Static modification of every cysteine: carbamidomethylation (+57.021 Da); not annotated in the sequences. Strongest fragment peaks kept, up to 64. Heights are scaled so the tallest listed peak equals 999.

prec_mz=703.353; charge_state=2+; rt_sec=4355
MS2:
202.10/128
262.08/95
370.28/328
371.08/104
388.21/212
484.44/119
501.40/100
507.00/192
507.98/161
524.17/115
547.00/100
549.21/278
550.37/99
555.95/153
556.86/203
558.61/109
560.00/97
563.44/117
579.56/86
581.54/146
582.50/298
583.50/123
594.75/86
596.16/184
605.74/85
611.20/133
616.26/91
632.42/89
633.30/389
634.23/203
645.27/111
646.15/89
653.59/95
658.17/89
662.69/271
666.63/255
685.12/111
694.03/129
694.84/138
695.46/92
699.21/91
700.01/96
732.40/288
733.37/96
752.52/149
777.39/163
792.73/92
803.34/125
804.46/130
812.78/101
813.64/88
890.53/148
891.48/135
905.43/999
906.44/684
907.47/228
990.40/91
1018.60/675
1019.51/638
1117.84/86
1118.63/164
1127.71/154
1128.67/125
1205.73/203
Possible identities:
* NSSVLGADLPSSMK	confident, 99%
PTMs: none
Theoretical neutral mass: 1404.6919 Da
Explained intensity: 30%
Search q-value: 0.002
Protein match: Treacle protein (TCOF1, Q13428)
Residues: 109-122
Protein's organism: Homo sapiens
Observed mass: 1404.691 Da
Order taken from the database: N1-S2, S3-V4, G6-A7, D8-L9, P10-K14
Peak labels: b2 = 202.10, b4-18 = 370.28, b4 = 388.21, y5 = 549.21, y5 iso1 = 550.37, y7 = 777.39, y9 = 905.43, y9 iso1 = 906.44, y10 = 1018.60

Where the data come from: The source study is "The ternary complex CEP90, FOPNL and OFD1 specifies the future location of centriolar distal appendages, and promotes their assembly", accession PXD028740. Material from Homo sapiens was analysed. Experimental condition: strain: HEK293 Flp-In T-REx; material: centrosome-nucleus complexes; extract: streptavidin pull-down (BioID). The proteins underwent trypsin digestion. The fragmentation method was CID, and the measurements were made on Orbitrap Fusion. Fragment m/z values are accurate only to about 0.5.